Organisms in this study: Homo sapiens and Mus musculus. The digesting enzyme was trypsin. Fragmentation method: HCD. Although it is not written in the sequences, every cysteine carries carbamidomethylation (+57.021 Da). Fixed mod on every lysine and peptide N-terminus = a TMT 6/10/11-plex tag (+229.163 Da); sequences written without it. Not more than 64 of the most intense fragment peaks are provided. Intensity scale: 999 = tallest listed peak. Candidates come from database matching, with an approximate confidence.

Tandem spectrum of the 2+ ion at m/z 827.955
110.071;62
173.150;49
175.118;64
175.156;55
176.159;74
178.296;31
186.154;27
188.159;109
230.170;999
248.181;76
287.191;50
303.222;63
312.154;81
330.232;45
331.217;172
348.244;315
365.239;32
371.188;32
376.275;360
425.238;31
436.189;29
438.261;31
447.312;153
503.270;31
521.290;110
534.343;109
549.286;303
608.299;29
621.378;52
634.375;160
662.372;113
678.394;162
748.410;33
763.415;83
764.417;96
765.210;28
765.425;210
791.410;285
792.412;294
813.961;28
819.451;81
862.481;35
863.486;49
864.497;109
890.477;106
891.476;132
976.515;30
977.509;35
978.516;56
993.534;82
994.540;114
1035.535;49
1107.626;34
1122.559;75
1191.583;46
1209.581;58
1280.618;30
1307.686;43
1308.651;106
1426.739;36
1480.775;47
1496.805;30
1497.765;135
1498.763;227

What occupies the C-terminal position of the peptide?
Lysine, i.e. K.

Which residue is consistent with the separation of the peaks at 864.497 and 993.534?
A gap of 129.037 fits glutamate (E), residue mass 129.043.

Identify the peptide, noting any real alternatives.
TW(diox)IEVSGSSAK (confidence 90%)

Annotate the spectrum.
230.170,tag ion
376.275,y(1)
549.286,b(2)
791.410,b(4)
765.425,y(6)
331.217,b(1)
678.394,y(5)
634.375,a(3)
447.312,y(2)
662.372,b(3)
521.290,a(2)
534.343,y(3)
864.497,y(7)
890.477,b(5)
763.415,a(4)
993.534,y(8)
819.451,parent-17^2
303.222,a(1)
621.378,y(4)
862.481,a(5)
977.509,b(6)
748.410,y(6)-17
976.515,y(8)-17

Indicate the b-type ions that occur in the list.
b1, b2, b3, b4, b5 and b6.

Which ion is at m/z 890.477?
Peak at m/z 890.477, assigned b(5): the first 5 residues (TWIEV), charge 1+.

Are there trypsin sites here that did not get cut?
The peptide contains none.

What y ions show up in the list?
y1, y2, y3, y4, y5, y6, y7 and y8.